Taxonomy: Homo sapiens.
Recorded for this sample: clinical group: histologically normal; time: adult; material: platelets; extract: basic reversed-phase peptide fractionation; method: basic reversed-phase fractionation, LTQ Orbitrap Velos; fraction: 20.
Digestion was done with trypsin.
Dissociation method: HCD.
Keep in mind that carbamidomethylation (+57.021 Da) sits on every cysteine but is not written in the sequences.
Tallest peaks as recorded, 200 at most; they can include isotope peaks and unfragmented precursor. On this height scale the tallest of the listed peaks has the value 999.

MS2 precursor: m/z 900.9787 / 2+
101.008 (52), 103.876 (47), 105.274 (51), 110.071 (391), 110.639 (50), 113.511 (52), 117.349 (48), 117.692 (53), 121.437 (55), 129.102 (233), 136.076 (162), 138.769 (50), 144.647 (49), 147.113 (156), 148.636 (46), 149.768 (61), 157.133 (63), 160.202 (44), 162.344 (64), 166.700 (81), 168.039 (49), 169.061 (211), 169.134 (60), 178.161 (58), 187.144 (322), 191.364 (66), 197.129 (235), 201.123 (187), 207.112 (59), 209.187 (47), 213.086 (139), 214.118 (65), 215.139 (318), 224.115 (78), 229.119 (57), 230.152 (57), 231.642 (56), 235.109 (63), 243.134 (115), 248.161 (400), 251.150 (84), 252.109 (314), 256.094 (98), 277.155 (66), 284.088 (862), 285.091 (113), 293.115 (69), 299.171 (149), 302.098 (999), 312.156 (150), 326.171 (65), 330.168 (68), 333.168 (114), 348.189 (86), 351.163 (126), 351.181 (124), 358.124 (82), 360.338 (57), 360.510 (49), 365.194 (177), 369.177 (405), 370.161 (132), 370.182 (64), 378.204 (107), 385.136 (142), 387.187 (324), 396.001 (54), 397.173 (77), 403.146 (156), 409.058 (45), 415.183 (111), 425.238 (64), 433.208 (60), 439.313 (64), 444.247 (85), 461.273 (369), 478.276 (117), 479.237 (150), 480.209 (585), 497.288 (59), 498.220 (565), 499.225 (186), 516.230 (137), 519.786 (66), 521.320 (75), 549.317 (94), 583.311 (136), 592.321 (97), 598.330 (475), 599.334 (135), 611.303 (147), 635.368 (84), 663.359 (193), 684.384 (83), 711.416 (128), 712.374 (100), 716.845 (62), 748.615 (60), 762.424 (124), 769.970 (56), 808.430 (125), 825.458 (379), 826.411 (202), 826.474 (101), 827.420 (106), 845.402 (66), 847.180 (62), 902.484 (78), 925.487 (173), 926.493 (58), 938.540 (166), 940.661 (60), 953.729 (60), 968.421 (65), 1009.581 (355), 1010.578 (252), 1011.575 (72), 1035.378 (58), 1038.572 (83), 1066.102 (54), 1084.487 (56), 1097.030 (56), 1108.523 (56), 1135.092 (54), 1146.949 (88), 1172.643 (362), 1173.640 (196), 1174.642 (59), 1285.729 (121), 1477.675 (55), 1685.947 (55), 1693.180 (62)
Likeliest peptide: EGDLTLYAINLHNVTK (99%)
Chemical formula: C80H129N21O26; Error: +0.6 ppm; Matched intensity: 63%; Source protein: Heparanase (HPSE, Q9Y251); Protein positions: 447-462; Protein's organism: Homo sapiens; Observed mass: 1799.943 Da; Order taken from the database: E1-D3, N13-V14
Fragment matches: 147.113 -> y1 +K | 248.161 -> y2 +T | 461.273 -> y4 +NV | 598.330 -> y5 +H | 711.416 -> y6 +L | 825.458 -> y7 +N | 938.540 -> y8 +I | 1009.581 -> y9 +A | 1172.643 -> y10 +Y | 1285.729 -> y11 +L | 302.098 -> b3 +EGD | 415.183 -> b4 +L | 516.230 -> b5 +T | 129.102 -> y1-H2O | 230.152 -> y2-H2O | 444.247 -> y4-NH3 | 808.430 -> y7-NH3 | 169.061 -> b2-H2O | 284.088 -> b3-H2O | 397.173 -> b4-H2O | 498.220 -> b5-H2O | 611.303 -> b6-H2O | 845.402 -> b8-H2O | 387.187 -> a4 | 187.144 -> int LT-CO | 197.129 -> int LT-H2O | 201.123 -> int VT | 207.112 -> int YA-CO | 214.118 -> int NV | 215.139 -> int LT | 224.115 -> int HN-CO | 229.119 -> int DL | 235.109 -> int YA | 251.150 -> int LH | 252.109 -> int HN | 277.155 -> int LY | 299.171 -> int AIN | 312.156 -> int DLT-H2O | 330.168 -> int DLT | 348.189 -> int LYA | 351.181 -> int HNV | 365.194 -> int NLH | 378.204 -> int TLY | 478.276 -> int INLH | 479.237 -> int NLHN | 110.071 -> imm. H | 136.076 -> imm. Y | 285.091 -> b3-H2O iso1 | 499.225 -> b5-H2O iso1 | 599.334 -> y5 iso1 | 1010.578 -> y9 iso1 | 1011.575 -> y9 iso2 | 1173.640 -> y10 iso1 | 1174.642 -> y10 iso2